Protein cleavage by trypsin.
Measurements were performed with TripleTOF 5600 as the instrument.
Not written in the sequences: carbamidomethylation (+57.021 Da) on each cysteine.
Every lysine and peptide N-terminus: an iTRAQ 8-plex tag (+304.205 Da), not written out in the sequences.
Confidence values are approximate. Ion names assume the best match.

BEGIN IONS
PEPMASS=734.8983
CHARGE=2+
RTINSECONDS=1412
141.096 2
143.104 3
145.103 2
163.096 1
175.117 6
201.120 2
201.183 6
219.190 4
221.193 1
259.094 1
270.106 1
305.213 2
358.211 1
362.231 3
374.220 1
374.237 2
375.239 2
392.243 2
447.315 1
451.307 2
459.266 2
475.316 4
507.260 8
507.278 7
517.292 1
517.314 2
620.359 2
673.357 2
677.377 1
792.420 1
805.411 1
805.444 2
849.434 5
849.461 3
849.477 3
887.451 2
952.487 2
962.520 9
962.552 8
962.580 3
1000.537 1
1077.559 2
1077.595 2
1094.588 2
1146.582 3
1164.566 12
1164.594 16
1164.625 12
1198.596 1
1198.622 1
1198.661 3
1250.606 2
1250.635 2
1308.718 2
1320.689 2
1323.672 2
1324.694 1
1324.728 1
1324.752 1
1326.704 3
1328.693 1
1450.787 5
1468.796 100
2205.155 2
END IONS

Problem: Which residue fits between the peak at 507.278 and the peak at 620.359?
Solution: Observed 113.081, residue mass 113.084, matched to leucine or isoleucine (L/I).

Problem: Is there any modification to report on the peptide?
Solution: None.

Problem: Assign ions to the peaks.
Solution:
y1: 175.117
y3: 375.239
y5: 517.314
y8: 849.461
y9: 962.552
y10: 1077.559
b1: 392.243
b2: 507.278
b3: 620.359
b4: 677.377
b5: 805.444
b6: 952.487
b8: 1094.588
y3-17: 358.211
b9-17: 1164.594
cleaved tag: 305.213

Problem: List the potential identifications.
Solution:
- SDIGQFAASIR (very strong, 99%)

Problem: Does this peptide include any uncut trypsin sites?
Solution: Zero missed sites.

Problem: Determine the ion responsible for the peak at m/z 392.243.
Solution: m/z 392.243 is identified as b1, representing the first residue (S), charge 1+.

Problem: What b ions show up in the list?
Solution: b1, b2, b3, b4, b5, b6 and b8.

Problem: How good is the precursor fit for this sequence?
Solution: Against the calculated m/z of 734.9067, the error is -11.4 ppm.